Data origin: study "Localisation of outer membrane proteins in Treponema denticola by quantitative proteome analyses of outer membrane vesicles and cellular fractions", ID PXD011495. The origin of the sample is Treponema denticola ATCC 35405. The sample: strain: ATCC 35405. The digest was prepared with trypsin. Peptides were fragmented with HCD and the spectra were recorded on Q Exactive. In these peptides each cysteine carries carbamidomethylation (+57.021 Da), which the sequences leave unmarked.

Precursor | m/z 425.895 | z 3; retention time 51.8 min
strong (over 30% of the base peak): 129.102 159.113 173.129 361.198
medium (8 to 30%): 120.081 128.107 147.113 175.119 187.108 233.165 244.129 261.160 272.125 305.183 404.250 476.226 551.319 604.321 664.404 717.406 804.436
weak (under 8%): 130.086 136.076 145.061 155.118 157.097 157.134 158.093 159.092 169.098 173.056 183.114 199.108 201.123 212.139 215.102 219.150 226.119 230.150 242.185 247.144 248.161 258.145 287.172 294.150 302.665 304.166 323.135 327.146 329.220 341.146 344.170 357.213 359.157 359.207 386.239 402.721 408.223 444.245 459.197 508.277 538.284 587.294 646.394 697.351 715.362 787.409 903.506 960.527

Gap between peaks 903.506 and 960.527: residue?
That is a gap of 57.021, so it matches glycine (G) (residue mass 57.021).

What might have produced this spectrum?
TVDGVSLKDWR
How sure: firm
Alternative assignments: none close

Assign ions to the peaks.
129.10	GV-CO internal
145.06	DG-CO internal
157.10	GV internal
158.09	y1-NH3
159.09	imm W
159.11	VS-CO internal
169.10	VS-H2O internal
173.06	DG internal
173.13	a2
175.12	y1
183.11	b2-H2O
187.11	VS internal
201.12	b2
215.10	VD internal
242.19	LK internal
244.13	KD internal
272.13	VDG internal
294.15	y4-NH3++
302.67	y4++
329.22	SLK internal
344.17	y2-NH3
357.21	LKD internal
359.16	DGVS internal
359.21	y5++
361.20	y2
402.72	y6++
444.25	SLKD internal
459.20	y3-NH3
476.23	y3
538.28	y9++
587.29	y4-NH3
604.32	y4
717.41	y5
787.41	y6-NH3
804.44	y6
903.51	y7
960.53	y8

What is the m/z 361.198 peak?
At m/z 361.198 the ion is y2, which denotes the last 2 residues (WR), charge 1+.

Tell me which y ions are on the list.
y1, y2, y3, y4, y5, y6, y7, y8 and y9.

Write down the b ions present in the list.
b2.